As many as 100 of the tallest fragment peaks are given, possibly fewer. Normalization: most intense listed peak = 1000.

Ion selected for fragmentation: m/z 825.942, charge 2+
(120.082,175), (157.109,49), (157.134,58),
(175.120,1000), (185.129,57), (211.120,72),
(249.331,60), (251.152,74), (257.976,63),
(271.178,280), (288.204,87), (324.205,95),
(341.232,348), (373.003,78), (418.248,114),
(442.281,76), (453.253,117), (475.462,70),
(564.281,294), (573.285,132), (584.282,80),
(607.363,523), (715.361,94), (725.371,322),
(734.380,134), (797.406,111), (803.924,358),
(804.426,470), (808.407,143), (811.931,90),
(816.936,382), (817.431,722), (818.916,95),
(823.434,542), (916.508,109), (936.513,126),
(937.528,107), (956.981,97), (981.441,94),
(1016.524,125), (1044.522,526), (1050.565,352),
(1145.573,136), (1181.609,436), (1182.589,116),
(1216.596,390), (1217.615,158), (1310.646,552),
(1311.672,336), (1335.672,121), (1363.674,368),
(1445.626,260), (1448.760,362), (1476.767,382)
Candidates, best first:
1) IAREMNLSETAFIR (0.99)
Elemental formula: C71H119N21O22S
Calculated monoisotopic mass: 1649.8559 Da
Protein match: Phenazine biosynthesis-like domain-containing protein (PBLD, P30039)
Location: 38-51
Protein's organism: Homo sapiens
Neutral mass: 1649.869 Da
Peaks accounted for: 175.120 y1; 288.204 y2; 607.363 y5; 823.434 y7; 936.513 y8; 1050.565 y9; 1181.609 y10; 1310.646 y11; 185.129 b2; 341.232 b3; 715.361 b6; 1044.522 b9; 1145.573 b10; 573.285 b10++; 1216.596 b11; 1363.674 b12; 1476.767 b13; 157.109 y1-H2O; 271.178 y2-NH3; 418.248 y3-NH3; 1448.760 y12-H2O; 725.371 y12-NH3++; 324.205 b3-NH3; 453.253 b4-NH3; 584.282 b5-NH3; 564.281 b10-H2O++; 157.134 a2; 1016.524 a9; 816.936 parent-H2O++; 817.431 parent-NH3++; 120.082 Imm-F

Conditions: The sample is from Homo sapiens. Peptides were produced with trypsin as the protease. The technique used to fragment the peptides was HCD.